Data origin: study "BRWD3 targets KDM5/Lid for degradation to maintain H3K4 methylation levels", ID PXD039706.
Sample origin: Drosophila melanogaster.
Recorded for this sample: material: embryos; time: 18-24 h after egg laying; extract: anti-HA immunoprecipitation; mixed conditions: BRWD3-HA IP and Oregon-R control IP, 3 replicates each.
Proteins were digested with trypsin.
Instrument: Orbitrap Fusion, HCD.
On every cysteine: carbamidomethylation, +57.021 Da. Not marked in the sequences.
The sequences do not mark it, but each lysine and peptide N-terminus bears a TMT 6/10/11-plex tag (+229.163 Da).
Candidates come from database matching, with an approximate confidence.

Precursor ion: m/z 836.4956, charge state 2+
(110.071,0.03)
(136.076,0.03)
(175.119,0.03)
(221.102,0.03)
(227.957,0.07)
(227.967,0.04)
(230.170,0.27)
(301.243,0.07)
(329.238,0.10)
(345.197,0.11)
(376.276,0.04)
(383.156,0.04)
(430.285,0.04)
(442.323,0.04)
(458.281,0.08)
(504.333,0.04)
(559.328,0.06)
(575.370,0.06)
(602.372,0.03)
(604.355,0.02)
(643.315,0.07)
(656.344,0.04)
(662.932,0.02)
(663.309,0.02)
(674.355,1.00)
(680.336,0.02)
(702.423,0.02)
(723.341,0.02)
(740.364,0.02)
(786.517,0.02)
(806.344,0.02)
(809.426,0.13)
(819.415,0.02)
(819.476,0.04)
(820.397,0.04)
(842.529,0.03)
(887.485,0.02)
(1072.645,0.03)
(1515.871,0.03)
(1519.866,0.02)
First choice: VICVEGPIAAGK (probable, 90%)
PTMs: only the fixed ones
Molecular formula: C69[13C]8H132N16[15N]2O20S
Cleavages seen: 7 of 11
From protein: NADH dehydrogenase [ubiquinone] 1 alpha subcomplex subunit 10, mitochondrial (ND-42, P91929)
Organism: Drosophila melanogaster
Residues the ladder does not order: C3-E5, P7-I8, A10-G11
Peaks accounted for: 230.170 is cleaved tag | 301.243 is a1+ | 329.238 is b1+ | 376.276 is y1+ | 442.323 is b2+ | 504.333 is y3+ | 575.370 is y4+ | 842.529 is y7+ | 887.485 is b6+